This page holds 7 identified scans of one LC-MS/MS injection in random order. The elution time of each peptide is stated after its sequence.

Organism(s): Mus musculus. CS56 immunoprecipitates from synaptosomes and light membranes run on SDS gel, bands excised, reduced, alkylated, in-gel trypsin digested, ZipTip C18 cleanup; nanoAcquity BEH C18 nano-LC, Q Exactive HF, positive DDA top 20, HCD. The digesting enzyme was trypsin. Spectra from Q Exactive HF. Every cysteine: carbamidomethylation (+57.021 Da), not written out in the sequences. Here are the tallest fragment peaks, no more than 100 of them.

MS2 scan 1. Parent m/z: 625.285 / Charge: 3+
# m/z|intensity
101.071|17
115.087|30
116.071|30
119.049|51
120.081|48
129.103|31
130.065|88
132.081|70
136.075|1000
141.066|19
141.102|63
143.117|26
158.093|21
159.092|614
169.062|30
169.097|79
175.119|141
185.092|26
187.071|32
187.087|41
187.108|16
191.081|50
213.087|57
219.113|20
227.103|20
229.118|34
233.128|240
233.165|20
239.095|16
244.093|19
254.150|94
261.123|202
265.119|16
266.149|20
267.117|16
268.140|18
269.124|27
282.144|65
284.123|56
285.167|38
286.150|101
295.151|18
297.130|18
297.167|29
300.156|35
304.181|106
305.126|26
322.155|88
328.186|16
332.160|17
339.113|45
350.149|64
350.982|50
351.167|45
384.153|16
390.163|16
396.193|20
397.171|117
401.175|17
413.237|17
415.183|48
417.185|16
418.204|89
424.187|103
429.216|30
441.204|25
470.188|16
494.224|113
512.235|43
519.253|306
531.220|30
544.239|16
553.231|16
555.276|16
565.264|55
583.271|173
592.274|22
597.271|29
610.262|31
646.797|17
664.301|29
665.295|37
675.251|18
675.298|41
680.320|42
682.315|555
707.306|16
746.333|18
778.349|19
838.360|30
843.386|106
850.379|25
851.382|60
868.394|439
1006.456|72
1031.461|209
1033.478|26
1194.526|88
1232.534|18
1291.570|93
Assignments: 175.119 (y(1)); 418.204 (y(3)); 519.253 (y(4)); 682.315 (y(5)); 868.394 (y(6)); 1031.461 (y(7)); 1194.526 (y(8)); 1291.570 (y(9)); 187.071 (b(2)); 300.156 (b(3)); 415.183 (b(4)); 512.235 (b(5)); 583.271 (b(6)); 680.320 (b(7)); 843.386 (b(8)); 1006.456 (b(9)); 158.093 (y(1)-NH3); 285.167 (y(2)-H2O); 286.150 (y(2)-NH3); 401.175 (y(3)-NH3); 664.301 (y(5)-H2O); 665.295 (y(5)-NH3); 850.379 (y(6)-H2O); 169.062 (b(2)-H2O); 282.144 (b(3)-H2O); 397.171 (b(4)-H2O); 494.224 (b(5)-H2O); 565.264 (b(6)-H2O); 555.276 (a(6)); 141.102 (internal-PA-CO); 169.097 (internal-PA); 185.092 (internal-DP-CO); 213.087 (internal-DP); 229.118 (internal-ID); 233.128 (internal-PY-CO); 244.093 (internal-DQ); 261.123 (internal-PY); 265.119 (internal-YT); 266.149 (internal-PAP); 284.123 (internal-DPA); 322.155 (internal-YW-CO); 332.160 (internal-APY); 350.149 (internal-YW); 424.187 (internal-PYY); 429.216 (internal-PAPY); 592.274 (internal-PAPYY); 610.262 (internal-PYYW); 101.071 (Imm-Q); 136.075 (Imm-Y); 159.092 (Imm-W)
First choice: EGIDPAPYYWYTDQR [very high, 99%]
tR = 30.3 min

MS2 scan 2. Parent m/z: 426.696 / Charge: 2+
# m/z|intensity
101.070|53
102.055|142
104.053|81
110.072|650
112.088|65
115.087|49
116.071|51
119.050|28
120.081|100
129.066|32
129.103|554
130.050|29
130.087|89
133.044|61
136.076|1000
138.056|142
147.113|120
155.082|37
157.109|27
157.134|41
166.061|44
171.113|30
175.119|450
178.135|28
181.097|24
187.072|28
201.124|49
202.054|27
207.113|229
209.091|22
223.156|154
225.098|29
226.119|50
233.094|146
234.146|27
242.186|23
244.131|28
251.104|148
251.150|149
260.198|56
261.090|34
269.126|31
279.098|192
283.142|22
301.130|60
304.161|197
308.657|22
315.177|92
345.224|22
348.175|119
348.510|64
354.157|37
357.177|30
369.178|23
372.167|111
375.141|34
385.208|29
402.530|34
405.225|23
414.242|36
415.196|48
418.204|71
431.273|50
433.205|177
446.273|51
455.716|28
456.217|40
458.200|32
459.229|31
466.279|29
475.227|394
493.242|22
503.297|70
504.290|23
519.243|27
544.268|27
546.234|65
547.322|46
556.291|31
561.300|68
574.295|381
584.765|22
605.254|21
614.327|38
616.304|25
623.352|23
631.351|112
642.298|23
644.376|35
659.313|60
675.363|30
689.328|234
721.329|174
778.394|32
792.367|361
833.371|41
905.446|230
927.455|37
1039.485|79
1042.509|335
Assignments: 175.119 (y(1)); 304.161 (y(2)); 418.204 (y(4)); 475.227 (y(5)); 574.295 (y(6)); 689.328 (y(7)); 279.098 (b(2)); 157.109 (y(1)-H2O); 458.200 (y(5)-NH3); 556.291 (y(6)-H2O); 261.090 (b(2)-H2O); 251.104 (a(2)); 102.055 (Imm-E); 112.088 (Imm-R-NH3); 136.076 (Imm-Y)
First choice: YDVGGGER [very high, 99%]
Probable co-eluting peptide: AYHLACKEER, charge 3, m/z 426.21; its peaks: 372.167 (b(3)); 433.205 (y(3)); 561.300 (y(4)); 721.329 (y(5)); 792.367 (y(6)); 905.446 (y(7)); 1042.509 (y(8))
tR = 13.1 min

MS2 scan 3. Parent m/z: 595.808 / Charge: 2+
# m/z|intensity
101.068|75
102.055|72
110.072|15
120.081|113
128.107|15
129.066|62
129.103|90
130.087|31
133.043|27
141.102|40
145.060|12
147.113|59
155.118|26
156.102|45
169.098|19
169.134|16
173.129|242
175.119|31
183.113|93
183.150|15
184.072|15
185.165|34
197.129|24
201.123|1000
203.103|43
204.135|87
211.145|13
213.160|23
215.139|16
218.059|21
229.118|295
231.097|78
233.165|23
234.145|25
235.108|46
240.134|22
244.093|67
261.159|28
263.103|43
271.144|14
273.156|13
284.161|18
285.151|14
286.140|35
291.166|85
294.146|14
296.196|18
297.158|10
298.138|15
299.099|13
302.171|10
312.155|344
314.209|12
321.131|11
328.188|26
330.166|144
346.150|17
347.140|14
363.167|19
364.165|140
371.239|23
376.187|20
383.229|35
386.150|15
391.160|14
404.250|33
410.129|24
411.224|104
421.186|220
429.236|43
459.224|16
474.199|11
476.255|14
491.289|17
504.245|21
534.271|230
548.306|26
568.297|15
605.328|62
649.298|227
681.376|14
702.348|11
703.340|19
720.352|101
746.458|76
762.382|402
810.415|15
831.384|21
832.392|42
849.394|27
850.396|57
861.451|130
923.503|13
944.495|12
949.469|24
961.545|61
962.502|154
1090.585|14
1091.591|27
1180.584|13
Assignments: 147.113 (y(1)); 204.135 (y(2)); 364.165 (y(3)); 421.186 (y(4)); 534.271 (y(5)); 649.298 (y(6)); 762.382 (y(7)); 861.451 (y(8)); 962.502 (y(9)); 229.118 (b(2)); 330.166 (b(3)); 429.236 (b(4)); 129.103 (y(1)-H2O); 130.087 (y(1)-NH3); 347.140 (y(3)-NH3); 944.495 (y(9)-H2O); 312.155 (b(3)-H2O); 411.224 (b(4)-H2O); 201.123 (a(2)); 302.171 (a(3)); 185.165 (internal-VL-CO); 197.129 (internal-IT-H2O); 213.160 (internal-VL); 215.139 (internal-IT); 218.059 (internal-GC); 286.140 (internal-DLG); 296.196 (internal-ITV-H2O); 314.209 (internal-ITV); 328.188 (internal-VLD); 133.043 (Imm-C(cam))
First choice: DITVLDLGCGK [very high, 99%]
tR = 28.3 min

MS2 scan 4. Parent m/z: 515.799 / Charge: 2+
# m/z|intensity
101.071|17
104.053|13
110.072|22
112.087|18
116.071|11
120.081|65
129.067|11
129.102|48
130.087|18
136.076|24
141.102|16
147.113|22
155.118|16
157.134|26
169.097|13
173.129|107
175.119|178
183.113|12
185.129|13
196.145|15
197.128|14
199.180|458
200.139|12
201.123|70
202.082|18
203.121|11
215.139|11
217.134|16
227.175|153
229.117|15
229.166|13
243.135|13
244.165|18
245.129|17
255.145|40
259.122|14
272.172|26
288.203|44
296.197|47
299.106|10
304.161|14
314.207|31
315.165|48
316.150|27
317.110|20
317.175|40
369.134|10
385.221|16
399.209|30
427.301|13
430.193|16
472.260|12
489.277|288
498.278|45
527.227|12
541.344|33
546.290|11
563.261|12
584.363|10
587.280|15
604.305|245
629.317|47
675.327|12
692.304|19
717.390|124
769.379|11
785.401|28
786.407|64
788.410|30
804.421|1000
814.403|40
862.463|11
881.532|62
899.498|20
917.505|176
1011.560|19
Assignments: 175.119 (y(1)); 288.203 (y(2)); 489.277 (y(4)); 604.305 (y(5)); 717.390 (y(6)); 804.421 (y(7)); 917.505 (y(8)); 227.175 (b(2)); 314.207 (b(3)); 385.221 (y(3)-NH3); 587.280 (y(5)-NH3); 786.407 (y(7)-H2O); 899.498 (y(8)-H2O); 296.197 (b(3)-H2O); 199.180 (a(2)); 173.129 (internal-LS-CO); 183.113 (internal-LS-H2O); 201.123 (internal-LS); 202.082 (internal-SN); 229.117 (internal-ID); 315.165 (internal-SNL); 316.150 (internal-SID); 317.110 (internal-DSN); 430.193 (internal-IDSN); 112.087 (Imm-R-NH3)
First choice: ILSIDSNLR [very high, 99%]
tR = 23.7 min

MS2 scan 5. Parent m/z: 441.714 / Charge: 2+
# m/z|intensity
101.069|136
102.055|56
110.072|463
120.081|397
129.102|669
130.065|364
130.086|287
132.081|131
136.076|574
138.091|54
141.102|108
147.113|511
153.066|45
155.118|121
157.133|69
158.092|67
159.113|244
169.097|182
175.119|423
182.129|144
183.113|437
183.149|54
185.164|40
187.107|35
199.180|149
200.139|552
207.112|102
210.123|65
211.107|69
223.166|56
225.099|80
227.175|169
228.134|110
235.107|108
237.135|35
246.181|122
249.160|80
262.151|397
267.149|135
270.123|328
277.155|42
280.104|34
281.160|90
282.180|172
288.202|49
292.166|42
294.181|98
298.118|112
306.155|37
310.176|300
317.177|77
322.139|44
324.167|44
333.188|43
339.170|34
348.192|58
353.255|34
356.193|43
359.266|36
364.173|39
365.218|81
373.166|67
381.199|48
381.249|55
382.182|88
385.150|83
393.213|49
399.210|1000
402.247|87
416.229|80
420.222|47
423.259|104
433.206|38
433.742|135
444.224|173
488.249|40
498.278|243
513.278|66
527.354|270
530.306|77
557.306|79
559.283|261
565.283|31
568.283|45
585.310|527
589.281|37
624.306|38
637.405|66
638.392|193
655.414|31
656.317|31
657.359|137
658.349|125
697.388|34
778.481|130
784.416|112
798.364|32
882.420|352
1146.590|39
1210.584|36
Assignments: 175.119 (y(1)); 262.151 (y(2)); 399.210 (y(3)); 498.278 (y(4)); 585.310 (y(5)); 298.118 (b(2)); 385.150 (b(3)); 158.092 (y(1)-NH3); 381.199 (y(3)-H2O); 382.182 (y(3)-NH3); 568.283 (y(5)-NH3); 270.123 (a(2)); 882.420 (p); 306.155 (internal-SVH-H2O); 324.167 (internal-SVH); 110.072 (Imm-H)
First choice: [Gln->pyro-Glu]-QWSVHSR [very high, 99%]
Probable co-eluting peptide: NLQPAIVK, charge 2, m/z 441.77; its peaks: 147.113 (y(1)); 228.134 (b(2)); 246.181 (y(2)); 356.193 (b(3)); 359.266 (y(3)); 527.354 (y(5)); 655.414 (y(6))
tR = 18.2 min

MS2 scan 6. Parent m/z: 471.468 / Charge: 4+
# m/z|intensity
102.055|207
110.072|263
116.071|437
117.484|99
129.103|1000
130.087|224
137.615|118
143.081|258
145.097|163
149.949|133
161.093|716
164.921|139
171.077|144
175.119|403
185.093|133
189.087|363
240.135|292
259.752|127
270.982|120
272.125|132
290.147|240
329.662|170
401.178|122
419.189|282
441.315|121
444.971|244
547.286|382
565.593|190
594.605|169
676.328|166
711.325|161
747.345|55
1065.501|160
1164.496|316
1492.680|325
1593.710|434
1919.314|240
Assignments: 175.119 (y(1)); 290.147 (y(2)); 419.189 (y(3)); 547.286 (y(4)); 676.328 (y(5)); 1164.496 (y(9)); 711.325 (y(11)++); 1492.680 (y(12)); 565.593 (y(14)+++); 594.605 (y(15)+++); 189.087 (b(2)); 1593.710 (b(14)); 401.178 (y(3)-H2O); 329.662 (y(5)-H2O++); 171.077 (b(2)-H2O); 272.125 (b(3)-H2O); 161.093 (a(2)); 102.055 (Imm-E)
First choice: TSTTAEKTEEEEKEDR [very high, 99%]
tR = 12.1 min

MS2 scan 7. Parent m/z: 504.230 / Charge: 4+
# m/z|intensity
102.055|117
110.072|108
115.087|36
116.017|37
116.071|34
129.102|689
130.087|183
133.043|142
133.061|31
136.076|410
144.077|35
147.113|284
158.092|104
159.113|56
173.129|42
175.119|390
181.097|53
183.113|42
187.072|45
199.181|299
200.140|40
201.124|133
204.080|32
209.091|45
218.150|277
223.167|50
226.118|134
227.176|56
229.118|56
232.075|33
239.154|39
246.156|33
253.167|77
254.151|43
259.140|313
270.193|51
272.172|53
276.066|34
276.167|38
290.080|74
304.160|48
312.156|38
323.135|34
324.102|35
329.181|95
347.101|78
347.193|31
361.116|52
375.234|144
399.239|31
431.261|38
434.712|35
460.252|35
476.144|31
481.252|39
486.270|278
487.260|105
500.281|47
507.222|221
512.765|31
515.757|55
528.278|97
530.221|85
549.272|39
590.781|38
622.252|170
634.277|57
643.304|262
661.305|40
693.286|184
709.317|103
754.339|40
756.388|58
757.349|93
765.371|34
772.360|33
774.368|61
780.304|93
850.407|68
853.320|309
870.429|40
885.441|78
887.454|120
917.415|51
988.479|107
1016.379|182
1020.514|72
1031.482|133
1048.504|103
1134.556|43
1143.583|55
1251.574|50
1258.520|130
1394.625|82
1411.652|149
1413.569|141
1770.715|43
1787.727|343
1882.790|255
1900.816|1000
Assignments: 147.113 (y(1)); 218.150 (y(2)); 347.193 (y(3)); 507.222 (y(4)); 622.252 (y(5)); 693.286 (y(6)); 853.320 (y(7)); 1016.379 (y(8)); 1258.520 (y(10)); 1787.727 (y(14)); 1900.816 (y(15)); 634.277 (y(15)+++); 227.176 (b(2)); 756.388 (b(6)); 870.429 (b(7)); 754.339 (b(12)++); 129.102 (y(1)-H2O); 130.087 (y(1)-NH3); 200.140 (y(2)-H2O); 201.124 (y(2)-NH3); 329.181 (y(3)-H2O); 1770.715 (y(14)-NH3); 1882.790 (y(15)-H2O); 1143.583 (b(9)-H2O); 199.181 (a(2)); 187.072 (internal-AD); 204.080 (internal-CA-CO); 232.075 (internal-CA); 270.193 (internal-LR); 276.066 (internal-DC); 290.080 (internal-CE); 324.102 (internal-YC); 347.101 (internal-CAD); 361.116 (internal-CEA); 476.144 (internal-ADCE); 528.278 (internal-LREE); 530.221 (internal-REED); 102.055 (Imm-E); 133.043 (Imm-C(cam)); 136.076 (Imm-Y)
First choice: LLREEDNKYCADCEAK [very high, 99%]
tR = 15.0 min